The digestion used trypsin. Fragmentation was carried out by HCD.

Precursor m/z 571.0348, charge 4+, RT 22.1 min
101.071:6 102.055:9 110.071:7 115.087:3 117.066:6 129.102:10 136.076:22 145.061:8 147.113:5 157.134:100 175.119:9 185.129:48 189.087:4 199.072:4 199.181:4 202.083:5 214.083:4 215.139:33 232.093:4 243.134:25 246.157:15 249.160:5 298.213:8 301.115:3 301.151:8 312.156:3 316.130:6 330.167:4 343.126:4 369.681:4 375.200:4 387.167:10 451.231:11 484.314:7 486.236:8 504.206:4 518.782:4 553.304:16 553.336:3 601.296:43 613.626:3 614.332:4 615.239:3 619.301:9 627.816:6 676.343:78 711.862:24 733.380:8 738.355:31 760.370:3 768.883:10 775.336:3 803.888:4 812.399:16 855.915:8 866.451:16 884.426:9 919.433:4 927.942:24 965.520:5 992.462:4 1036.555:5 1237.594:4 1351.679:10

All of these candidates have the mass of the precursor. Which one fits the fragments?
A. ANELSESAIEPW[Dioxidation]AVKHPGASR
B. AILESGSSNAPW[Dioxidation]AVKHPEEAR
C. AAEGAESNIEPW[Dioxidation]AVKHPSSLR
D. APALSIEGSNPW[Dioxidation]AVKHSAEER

The answer is AILESGSSNAPW[Dioxidation]AVKHPEEAR, option B. Matched b and y ion counts: 1 for A, 24 for B, 1 for C and 2 for D.

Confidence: 90%
Assignments: Imm-E = 102.055 | Imm-H = 110.071 | int SG-CO = 117.066 | int SG = 145.061 | a2 = 157.134 | y1 = 175.119 | b2 = 185.129 | int SN = 202.083 | int SGS-H2O = 214.083 | int LE-CO = 215.139 | int SGS = 232.093 | int LE = 243.134 | y2 = 246.157 | b3 = 298.213 | y5++ = 301.151 | int LES-H2O = 312.156 | int PW[Dioxidation] = 316.130 | int LES = 330.167 | y6++ = 369.681 | y3 = 375.200 | int APW[Dioxidation] = 387.167 | y11+++ = 451.231 | y4-H2O = 486.236 | y9++ = 518.782 | b6-H2O = 553.304 | y5 = 601.296 | int PW[Dioxidation]AVK = 614.332 | y10-NH3++ = 619.301 | y10++ = 627.816 | y11++ = 676.343 | y12++ = 711.862 | y6 = 738.355 | y13-NH3++ = 760.370 | y13++ = 768.883 | y14-NH3++ = 803.888 | y14++ = 812.399 | y15++ = 855.915 | y7 = 866.451 | y16++ = 884.426 | y17-NH3++ = 919.433 | y17++ = 927.942 | y8 = 965.520 | y18++ = 992.462 | y9 = 1036.555 | y10-NH3 = 1237.594 | y11 = 1351.679